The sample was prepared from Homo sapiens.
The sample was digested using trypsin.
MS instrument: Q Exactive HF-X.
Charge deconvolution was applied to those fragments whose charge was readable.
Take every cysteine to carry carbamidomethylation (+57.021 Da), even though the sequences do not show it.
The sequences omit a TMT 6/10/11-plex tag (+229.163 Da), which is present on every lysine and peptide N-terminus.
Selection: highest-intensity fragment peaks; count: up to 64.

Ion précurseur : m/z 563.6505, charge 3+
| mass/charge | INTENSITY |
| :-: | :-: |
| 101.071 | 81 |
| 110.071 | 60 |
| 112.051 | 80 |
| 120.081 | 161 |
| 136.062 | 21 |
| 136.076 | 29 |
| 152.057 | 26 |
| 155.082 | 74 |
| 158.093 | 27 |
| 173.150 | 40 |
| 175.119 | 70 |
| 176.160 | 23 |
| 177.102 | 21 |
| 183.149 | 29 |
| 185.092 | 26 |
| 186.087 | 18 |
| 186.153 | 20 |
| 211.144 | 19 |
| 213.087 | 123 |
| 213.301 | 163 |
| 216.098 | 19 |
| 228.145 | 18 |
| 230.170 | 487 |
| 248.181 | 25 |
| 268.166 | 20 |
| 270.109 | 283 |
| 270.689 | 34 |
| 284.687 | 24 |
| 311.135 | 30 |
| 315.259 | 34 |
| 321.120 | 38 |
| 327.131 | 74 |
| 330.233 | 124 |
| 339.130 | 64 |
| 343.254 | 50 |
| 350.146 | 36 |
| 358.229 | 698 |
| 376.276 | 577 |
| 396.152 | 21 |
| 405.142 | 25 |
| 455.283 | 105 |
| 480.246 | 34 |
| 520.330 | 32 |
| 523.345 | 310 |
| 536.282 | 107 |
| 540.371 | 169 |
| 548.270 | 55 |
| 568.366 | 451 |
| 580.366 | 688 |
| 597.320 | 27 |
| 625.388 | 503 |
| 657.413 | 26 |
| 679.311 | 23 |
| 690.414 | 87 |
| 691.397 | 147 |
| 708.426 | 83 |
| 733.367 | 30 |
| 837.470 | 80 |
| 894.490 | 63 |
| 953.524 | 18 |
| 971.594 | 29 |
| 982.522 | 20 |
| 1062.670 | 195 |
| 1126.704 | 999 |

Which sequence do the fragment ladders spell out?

The precursor's neutral mass is 1687.930 Da, given m/z 563.6505 and charge 3+.

Reading from the C-terminal end, the y series starts at water plus a proton (19.018):
y1 376.276: +357.258 = K(+229.16)
y2 523.345: +147.069 = F
y3 580.366: +57.021 = G
y4 708.426: +128.060 = Q
What remains between the final y ion and the whole peptide (MH+)? 980.51 = an unread stretch

b ions: N-terminus first, starting mass one proton (1.007):
b1 358.229: +357.222 = Q with the terminal +229.16
b2 455.283: +97.054 = P
b3 568.366: +113.083 = L/I
b4 625.388: +57.022 = G
b6 837.470: +212.082 = tentatively D + P, order unknown
b7 894.490: +57.020 = G

Joining the ladders at b 894.490 and y 708.426: 87.03 = S

So far the sequence reads QPLG<212.082>GSQGFK, with masses in place of the unread parts. I and L are not distinguished.

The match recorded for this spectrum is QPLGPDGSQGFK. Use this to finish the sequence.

PD accounts for the 212.082 gap (calc. 212.080).
The peptide's calculated mass is 1687.930 Da.

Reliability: high, 99%
Assigned peaks: 101.071 (imm Q), 120.081 (imm F), 155.082 (int. GP), 158.093 (int. QG-28), 183.149 (int. PL-28), 185.092 (int. PD-28), 186.087 (int. QG), 211.144 (int. PL), 213.087 (int. PD), 216.098 (int. SQ), 230.170 (cleaved tag), 268.166 (int. PLG), 270.109 (int. GPD), 327.131 (int. GPDG), 330.233 (a1), 358.229 (b1), 376.276 (y1), 455.283 (b2), 480.246 (int. PLGPD), 523.345 (y2), 540.371 (a3), 568.366 (b3), 580.366 (y3), 625.388 (b4), 690.414 (y4-18), 691.397 (y4-17), 708.426 (y4), 837.470 (b6), 894.490 (b7)